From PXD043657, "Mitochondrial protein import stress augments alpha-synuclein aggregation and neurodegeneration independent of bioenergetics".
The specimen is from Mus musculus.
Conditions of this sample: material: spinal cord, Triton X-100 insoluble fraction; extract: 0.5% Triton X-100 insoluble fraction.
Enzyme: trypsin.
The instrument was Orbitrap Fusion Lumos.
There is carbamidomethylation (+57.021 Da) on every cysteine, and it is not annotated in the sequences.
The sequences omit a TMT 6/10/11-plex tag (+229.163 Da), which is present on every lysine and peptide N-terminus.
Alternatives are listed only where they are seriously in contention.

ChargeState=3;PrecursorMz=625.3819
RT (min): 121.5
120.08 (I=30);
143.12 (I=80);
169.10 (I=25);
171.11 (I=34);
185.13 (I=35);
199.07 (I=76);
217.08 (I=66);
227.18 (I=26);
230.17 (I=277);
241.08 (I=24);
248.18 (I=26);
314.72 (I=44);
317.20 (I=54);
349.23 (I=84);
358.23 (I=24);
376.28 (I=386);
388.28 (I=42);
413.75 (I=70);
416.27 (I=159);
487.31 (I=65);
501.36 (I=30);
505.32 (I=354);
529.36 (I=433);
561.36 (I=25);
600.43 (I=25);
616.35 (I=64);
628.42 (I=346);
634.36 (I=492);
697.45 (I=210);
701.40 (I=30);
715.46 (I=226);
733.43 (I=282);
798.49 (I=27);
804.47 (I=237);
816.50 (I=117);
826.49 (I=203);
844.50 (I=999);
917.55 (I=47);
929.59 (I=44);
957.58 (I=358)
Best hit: SVLVSEIIAVEEK - 99%
Mods: only the fixed ones
Theoretical neutral mass: 1873.1178 Da
Explained intensity: 93%
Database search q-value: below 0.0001
Protein: Ceramide kinase (Cerk, Q8K4Q7)
Position in protein: 51-63
Neutral mass: 1873.124 Da
Fragment matches:
| m/z | ion |
|---|---|
| 143.12 | internal-AV-CO |
| 171.11 | internal-AV |
| 185.13 | internal-IA |
| 199.07 | internal-SE-H2O |
| 217.08 | internal-SE |
| 227.18 | internal-II |
| 230.17 | tag ion |
| 317.20 | b1 |
| 376.28 | y1 |
| 388.28 | a2 |
| 416.27 | b2 |
| 487.31 | y2-H2O |
| 501.36 | a3 |
| 505.32 | y2 |
| 529.36 | b3 |
| 600.43 | a4 |
| 616.35 | y3-H2O |
| 628.42 | b4 |
| 634.36 | y3 |
| 697.45 | b5-H2O |
| 715.46 | b5 |
| 733.43 | y4 |
| 804.47 | y5 |
| 816.50 | a6 |
| 826.49 | b6-H2O |
| 844.50 | b6 |
| 917.55 | y6 |
| 929.59 | a7 |
| 957.58 | b7 |